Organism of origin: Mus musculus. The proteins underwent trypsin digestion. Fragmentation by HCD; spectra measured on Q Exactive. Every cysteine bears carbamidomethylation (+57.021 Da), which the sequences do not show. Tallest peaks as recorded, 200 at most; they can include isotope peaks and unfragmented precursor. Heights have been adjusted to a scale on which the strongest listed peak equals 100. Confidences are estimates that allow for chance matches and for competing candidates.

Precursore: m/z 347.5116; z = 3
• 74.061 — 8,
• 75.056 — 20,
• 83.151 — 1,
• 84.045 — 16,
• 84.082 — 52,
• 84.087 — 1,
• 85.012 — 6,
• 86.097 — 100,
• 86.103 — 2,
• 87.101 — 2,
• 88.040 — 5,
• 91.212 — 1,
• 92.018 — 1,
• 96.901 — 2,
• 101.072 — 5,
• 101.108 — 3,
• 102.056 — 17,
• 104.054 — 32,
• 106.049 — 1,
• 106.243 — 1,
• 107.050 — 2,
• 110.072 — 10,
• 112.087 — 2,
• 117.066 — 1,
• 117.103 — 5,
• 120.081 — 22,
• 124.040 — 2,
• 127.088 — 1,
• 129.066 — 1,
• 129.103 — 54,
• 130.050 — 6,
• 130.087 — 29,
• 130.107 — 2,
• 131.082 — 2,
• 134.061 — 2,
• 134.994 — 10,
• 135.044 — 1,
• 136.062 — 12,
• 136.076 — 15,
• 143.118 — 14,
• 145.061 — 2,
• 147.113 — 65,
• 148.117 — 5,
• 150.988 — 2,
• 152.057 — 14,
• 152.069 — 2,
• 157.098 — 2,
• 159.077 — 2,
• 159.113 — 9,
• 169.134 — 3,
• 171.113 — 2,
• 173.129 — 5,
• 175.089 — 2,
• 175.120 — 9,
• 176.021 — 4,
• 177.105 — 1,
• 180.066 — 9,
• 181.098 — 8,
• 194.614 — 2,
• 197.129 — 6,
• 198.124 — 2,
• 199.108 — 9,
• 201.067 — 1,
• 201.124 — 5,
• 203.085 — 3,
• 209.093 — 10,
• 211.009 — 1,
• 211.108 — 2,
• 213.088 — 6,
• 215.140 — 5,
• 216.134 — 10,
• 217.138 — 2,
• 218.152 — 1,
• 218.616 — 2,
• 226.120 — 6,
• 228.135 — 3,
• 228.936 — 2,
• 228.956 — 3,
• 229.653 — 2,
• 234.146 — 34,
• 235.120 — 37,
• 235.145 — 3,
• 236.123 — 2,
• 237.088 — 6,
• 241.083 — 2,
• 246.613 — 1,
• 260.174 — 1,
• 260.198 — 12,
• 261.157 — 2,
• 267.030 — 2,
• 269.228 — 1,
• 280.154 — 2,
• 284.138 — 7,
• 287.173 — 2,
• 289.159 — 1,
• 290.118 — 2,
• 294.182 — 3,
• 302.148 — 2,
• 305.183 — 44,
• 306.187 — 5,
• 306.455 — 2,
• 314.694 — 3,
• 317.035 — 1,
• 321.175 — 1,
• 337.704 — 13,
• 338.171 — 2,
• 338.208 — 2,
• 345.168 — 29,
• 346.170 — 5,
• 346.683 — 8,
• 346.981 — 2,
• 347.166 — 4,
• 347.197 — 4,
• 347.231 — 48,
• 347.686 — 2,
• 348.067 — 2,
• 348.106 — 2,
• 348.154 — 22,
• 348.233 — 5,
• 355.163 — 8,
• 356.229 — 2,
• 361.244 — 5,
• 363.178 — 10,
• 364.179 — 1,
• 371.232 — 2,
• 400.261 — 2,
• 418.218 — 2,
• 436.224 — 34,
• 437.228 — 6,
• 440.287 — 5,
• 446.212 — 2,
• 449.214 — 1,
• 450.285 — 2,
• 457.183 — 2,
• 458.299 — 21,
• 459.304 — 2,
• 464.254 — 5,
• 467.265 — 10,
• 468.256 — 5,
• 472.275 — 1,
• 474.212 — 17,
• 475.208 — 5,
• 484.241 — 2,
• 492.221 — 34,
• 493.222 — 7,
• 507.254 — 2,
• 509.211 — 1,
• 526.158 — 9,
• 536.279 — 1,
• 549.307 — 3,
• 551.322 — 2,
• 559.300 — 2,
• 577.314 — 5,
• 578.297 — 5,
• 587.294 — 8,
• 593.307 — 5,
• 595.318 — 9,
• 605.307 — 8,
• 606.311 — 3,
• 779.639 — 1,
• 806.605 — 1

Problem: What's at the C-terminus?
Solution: K, lysine.

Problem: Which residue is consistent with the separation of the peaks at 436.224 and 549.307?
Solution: The gap is 113.083, which matches leucine or isoleucine (L/I), residue mass 113.084.

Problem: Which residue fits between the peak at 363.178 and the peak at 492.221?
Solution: The gap is 129.043, which matches glutamate (E), residue mass 129.043.

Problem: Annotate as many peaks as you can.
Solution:
  74.061 y1++
  84.045 E-H2O immonium
  84.082 K-NH3 immonium
  86.097 L/I immonium
  87.101 L/I immonium isotope
  101.072 Q immonium
  101.108 K immonium
  102.056 E immonium
  104.054 M immonium
  110.072 H immonium
  129.103 y1-H2O+
  130.087 y1-NH3+
  130.107 y1-H2O+ isotope
  131.082 internal-AS-CO
  147.113 y1+
  148.117 y1+ isotope
  159.077 internal-AS
  175.089 internal-MA-CO
  198.124 internal-PQ-CO
  203.085 internal-MA
  216.134 y2-H2O+
  217.138 y2-H2O+ isotope
  218.616 y4++
  226.120 internal-PQ
  234.146 y2+
  235.120 b2+
  236.123 b2+ isotope
  246.613 b4++
  287.173 y3-H2O+
  290.118 internal-MAS
  305.183 y3+
  306.187 y3+ isotope
  345.168 b3-H2O+
  346.170 b3-H2O+ isotope
  355.163 internal-PQE
  363.178 b3+
  364.179 b3+ isotope
  418.218 y4-H2O+
  436.224 y4+
  437.228 y4+ isotope
  474.212 b4-H2O+
  492.221 b4+
  493.222 b4+ isotope
  549.307 y5+
  577.314 a5+
  587.294 b5-H2O+
  605.307 b5+
  606.311 b5+ isotope

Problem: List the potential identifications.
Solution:
1) HPQELMASK, 0.99

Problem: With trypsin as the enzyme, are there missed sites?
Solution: Zero missed sites.